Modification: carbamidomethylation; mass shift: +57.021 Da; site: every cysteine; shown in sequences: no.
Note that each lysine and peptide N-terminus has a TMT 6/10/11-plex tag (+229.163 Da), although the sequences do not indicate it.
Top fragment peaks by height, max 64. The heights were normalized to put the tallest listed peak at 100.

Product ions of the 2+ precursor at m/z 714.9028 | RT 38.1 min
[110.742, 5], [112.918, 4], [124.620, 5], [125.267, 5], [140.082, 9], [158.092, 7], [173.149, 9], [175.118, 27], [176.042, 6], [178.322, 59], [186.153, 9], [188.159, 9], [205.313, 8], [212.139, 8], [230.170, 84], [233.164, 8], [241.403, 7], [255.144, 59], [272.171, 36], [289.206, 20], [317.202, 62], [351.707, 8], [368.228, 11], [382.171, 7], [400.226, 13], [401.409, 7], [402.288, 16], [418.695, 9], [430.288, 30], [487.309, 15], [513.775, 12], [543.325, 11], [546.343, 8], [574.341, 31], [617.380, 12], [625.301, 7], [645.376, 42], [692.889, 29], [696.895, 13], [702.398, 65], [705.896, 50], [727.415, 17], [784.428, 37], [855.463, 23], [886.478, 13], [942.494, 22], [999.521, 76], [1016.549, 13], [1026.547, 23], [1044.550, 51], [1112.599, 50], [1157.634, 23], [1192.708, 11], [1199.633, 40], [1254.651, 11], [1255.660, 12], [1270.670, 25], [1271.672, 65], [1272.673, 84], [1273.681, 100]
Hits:
1) SLGSAGPSGTLPR, probability 0.99
Modifications: only the fixed ones
Error: -1.7 ppm
Organism: Homo sapiens
Observed mass: 1427.791 Da
Assignments:
- 230.170: tag ion
- 999.521: y11
- 702.398: b6
- 317.202: b1
- 255.144: y2-17
- 1044.550: b10
- 705.896: prec-18^2
- 1112.599: y12
- 645.376: b5
- 784.428: y8
- 272.171: y2
- 574.341: b4
- 430.288: b2
- 175.118: y1
- 1157.634: b11
- 1026.547: b10-18
- 855.463: y9
- 942.494: y10
- 289.206: a1
- 727.415: y7
- 402.288: a2
- 487.309: b3
- 886.478: b8
- 1016.549: a10
- 617.380: a5
- 543.325: y5
- 368.228: y3-17
- 546.343: a4
- 158.092: y1-17

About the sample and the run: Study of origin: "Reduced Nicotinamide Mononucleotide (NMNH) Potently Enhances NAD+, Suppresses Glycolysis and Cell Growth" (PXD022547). The biological source of the sample is Homo sapiens. Recorded for this sample: material: cultured cells. The peptides result from digestion with trypsin. Tandem mass spectra were obtained on Orbitrap Fusion Lumos by means of HCD fragmentation.